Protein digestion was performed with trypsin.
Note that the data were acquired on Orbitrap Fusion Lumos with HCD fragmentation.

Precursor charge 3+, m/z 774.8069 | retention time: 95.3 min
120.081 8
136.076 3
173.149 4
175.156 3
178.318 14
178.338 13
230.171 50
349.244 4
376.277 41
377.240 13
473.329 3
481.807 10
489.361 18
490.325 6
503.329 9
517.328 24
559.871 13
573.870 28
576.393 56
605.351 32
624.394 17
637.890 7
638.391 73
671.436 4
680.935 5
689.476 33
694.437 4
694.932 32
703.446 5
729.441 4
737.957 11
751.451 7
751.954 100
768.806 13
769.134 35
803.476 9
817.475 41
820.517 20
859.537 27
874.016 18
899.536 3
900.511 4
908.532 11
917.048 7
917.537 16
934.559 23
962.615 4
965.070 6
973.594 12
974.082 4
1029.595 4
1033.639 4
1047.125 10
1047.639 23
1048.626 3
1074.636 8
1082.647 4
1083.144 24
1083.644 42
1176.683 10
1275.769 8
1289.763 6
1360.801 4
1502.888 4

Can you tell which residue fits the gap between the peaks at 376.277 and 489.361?
Taking the difference yields 113.084, in agreement with leucine or isoleucine (L/I), residue mass 113.084.

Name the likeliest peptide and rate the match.
(+229.16)-FLDK(+229.16)ALELNMLSLK(+229.16)
ID confidence: 0.99

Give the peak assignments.
751.954 → b(9)++
638.391 → b(7)++
576.393 → y(3)
230.171 → tag ion
376.277 → y(1)
817.475 → b(10)++
769.134 → parent-NH3+++
689.476 → y(4)
605.351 → b(3)
694.932 → b(8)++
573.870 → b(6)++
859.537 → y(11)++
517.328 → b(5)++
934.559 → y(6)
1047.639 → y(7)
820.517 → y(5)
874.016 → b(11)++
489.361 → y(2)
917.537 → b(12)++
377.240 → b(1)
768.806 → parent-H2O+++
973.594 → y(13)++
908.532 → b(12)-H2O++
1176.683 → y(8)
481.807 → b(4)++
120.081 → immonium F
1275.769 → b(7)
917.048 → y(12)++
1289.763 → y(9)
490.325 → b(2)
965.070 → b(13)-H2O++
974.082 → b(13)++
962.615 → b(4)
1360.801 → y(10)
1502.888 → b(9)
1033.639 → b(5)
349.244 → a(1)

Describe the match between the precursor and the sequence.
-0.5 ppm, based on a calculated m/z of 774.8073.

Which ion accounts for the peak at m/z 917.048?
For m/z 917.048, the assignment is y(12)++: the last 12 residues (DKALELNMLSLK), charge 2+.